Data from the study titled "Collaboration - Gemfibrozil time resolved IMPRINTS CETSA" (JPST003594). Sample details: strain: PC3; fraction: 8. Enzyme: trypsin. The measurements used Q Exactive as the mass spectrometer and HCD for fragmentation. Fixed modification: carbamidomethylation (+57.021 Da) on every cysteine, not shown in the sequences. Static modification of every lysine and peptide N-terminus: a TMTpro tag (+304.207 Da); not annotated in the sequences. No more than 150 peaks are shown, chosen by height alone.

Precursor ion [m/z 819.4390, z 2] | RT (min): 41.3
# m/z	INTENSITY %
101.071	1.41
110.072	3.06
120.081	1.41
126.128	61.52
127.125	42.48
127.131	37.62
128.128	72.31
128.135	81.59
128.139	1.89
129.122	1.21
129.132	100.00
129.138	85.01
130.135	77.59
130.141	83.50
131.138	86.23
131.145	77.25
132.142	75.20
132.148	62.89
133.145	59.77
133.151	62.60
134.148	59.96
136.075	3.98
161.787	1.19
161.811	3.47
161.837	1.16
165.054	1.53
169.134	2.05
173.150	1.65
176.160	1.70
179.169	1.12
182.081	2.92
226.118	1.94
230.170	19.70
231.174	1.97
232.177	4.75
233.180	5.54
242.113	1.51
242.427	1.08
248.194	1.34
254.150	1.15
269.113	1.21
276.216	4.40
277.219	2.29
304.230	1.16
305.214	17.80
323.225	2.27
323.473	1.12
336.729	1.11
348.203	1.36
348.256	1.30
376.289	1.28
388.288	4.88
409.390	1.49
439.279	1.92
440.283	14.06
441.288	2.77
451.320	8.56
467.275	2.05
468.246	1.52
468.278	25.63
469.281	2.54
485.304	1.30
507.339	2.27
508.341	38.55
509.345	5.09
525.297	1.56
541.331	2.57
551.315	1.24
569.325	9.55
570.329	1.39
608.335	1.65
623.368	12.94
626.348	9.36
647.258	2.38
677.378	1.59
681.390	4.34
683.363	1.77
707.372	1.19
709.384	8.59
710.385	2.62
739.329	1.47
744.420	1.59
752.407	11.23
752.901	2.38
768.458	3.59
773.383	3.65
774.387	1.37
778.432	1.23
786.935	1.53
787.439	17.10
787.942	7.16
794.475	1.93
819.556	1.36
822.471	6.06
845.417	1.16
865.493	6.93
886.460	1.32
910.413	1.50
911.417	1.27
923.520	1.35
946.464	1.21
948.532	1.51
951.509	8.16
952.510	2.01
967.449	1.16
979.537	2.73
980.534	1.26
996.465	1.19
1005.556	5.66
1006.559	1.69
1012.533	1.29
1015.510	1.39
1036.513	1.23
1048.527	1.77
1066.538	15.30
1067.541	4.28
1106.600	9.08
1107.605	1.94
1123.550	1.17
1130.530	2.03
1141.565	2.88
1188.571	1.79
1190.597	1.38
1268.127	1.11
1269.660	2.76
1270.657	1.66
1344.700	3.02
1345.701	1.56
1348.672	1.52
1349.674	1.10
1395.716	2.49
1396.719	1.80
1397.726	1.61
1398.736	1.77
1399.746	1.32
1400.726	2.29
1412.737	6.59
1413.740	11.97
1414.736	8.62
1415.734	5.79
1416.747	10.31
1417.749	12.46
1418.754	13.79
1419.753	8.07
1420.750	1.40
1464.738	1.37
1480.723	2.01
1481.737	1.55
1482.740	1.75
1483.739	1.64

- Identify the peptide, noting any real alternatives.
  1) YTGM[Oxidation]LEDGK (0.99)

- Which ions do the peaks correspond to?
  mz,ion
451.320,y1
508.341,y2
623.368,y3
752.407,y4
865.493,y5
1012.533,y6
468.278,b1
569.325,b2
626.348,b3
773.383,b4
886.460,b5
1015.510,b6
1130.530,b7
948.532,y6-CH4SO
1005.556,y7-CH4SO
1106.600,y8-CH4SO
551.315,b2-H2O
608.335,b3-H2O
709.384,b4-CH4SO
822.471,b5-CH4SO
951.509,b6-CH4SO
1066.538,b7-CH4SO
440.283,a1
541.331,a2
787.439,parent-CH4SO++
136.075,imm. Y
305.214,tag ion
126.128,reporter ion
127.125,reporter ion
127.131,reporter ion
128.128,reporter ion
128.135,reporter ion
128.139,reporter ion
129.132,reporter ion
129.138,reporter ion
130.135,reporter ion
130.141,reporter ion
131.138,reporter ion
131.145,reporter ion
132.142,reporter ion
132.148,reporter ion
133.145,reporter ion
133.151,reporter ion
134.148,reporter ion
441.288,a1 isotope
469.281,b1 isotope
509.345,y2 isotope
570.329,b2 isotope
710.385,b4-CH4SO isotope
774.387,b4 isotope
787.942,parent-CH4SO++ isotope
952.510,b6-CH4SO isotope
1006.559,y7-CH4SO isotope
1067.541,b7-CH4SO isotope
1107.605,y8-CH4SO isotope

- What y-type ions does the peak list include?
  y1, y2, y3, y4, y5 and y6.